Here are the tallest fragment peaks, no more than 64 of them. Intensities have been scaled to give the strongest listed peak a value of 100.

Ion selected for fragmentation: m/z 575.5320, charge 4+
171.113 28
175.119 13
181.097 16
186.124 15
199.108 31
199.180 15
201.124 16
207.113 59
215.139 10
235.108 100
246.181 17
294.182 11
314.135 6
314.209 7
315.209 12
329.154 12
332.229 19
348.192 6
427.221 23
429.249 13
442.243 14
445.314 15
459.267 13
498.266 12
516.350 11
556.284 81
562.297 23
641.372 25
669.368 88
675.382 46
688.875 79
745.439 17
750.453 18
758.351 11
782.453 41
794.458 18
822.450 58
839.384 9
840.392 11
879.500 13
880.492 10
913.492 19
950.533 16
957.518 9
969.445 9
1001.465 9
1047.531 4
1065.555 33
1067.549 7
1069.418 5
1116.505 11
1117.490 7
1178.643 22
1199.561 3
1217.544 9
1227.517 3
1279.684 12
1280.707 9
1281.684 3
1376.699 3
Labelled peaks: y2 at 246.181 | y4 at 498.266 | b4 at 562.297 | b5 at 675.382 | y6 at 758.351 | a6 at 794.458 | b6 at 822.450 | y7-NH3 at 840.392 | y9 at 1001.465 | y10 at 1116.505 | y11 at 1217.544
Proposed sequence: RYELLFYPTDGSVEMHDVK
Chance of being right: 99%
PTMs: none
Molecular formula: C104H155N25O32S
Error: -0.1 ppm
Backbone bonds with an ion: 9 of 18
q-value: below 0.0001
Source protein: Nucleoside diphosphate kinase homolog 7 (Nme7, Q9QXL8)
Location: 42-60
Species: Mus musculus
Precursor neutral mass: 2298.099 Da
Likely co-fragmented peptide: YAIPTIDAEAYAIGKK (3+, m/z 575.31): b2 at 235.108 | y3 at 332.229 | b3 at 348.192 | y4 at 445.314 | y5 at 516.350 | y7 at 750.453 | y9 at 950.533 | y10 at 1065.555 | y11 at 1178.643 | y12 at 1279.684

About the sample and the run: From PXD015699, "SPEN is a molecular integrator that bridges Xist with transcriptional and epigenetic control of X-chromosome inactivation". The analysed material came from Mus musculus. Conditions of this sample: material: nuclear extract; extract: GFP-trap immunoprecipitate. Enzyme: trypsin. Which instrument and fragmentation? Q Exactive HF-X and HCD.